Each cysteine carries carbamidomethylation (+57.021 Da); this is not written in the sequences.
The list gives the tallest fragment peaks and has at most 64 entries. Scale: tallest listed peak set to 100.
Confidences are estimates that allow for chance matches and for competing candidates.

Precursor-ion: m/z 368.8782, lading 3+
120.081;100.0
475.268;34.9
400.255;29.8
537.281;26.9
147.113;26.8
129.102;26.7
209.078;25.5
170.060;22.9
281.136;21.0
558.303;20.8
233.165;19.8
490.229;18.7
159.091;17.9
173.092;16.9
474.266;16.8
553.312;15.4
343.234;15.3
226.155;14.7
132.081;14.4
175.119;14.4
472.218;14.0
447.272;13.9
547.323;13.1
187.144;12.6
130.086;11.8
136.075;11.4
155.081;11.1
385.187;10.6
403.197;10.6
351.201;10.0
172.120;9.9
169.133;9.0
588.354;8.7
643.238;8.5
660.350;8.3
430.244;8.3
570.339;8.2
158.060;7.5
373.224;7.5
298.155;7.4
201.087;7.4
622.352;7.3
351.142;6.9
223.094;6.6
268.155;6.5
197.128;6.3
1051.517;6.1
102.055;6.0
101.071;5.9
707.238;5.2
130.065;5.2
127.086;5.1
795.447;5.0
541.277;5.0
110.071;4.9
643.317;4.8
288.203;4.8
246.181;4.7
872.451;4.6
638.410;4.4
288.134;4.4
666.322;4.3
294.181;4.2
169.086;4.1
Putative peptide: KPFGQFGPVK
Estimated probability: 99%
Modified residues: none; Theoretical neutral mass: 1103.6128 Da; Precursor mass error: +0.0 ppm; Cleavages seen: 8 of 9; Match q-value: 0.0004; Order not shown by the fragments: K1-P2
Ion assignments: immonium Q 101.071, immonium F 120.081, y1-H2O 129.102, y1-NH3 130.086, y1 147.113, y3 2+ 172.120, b2 226.155, y2 246.181, y3 343.234, b3 373.224, y4 400.255, b4 430.244, b5-NH3 541.277, y5 547.323, b5 558.303

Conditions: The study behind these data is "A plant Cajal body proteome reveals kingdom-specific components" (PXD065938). The analysed material came from Nicotiana benthamiana. Experimental condition: material: leaf nuclear fractions and isolated Cajal bodies; extract: fluorescence-activated sorted nuclei and particles, crosslink reversed; method: label-free, Orbitrap Exploris 480, top20 HCD; pooled peak list. Proteins were subjected to digestion with trypsin. Note that fragments of known charge are reported as if singly charged.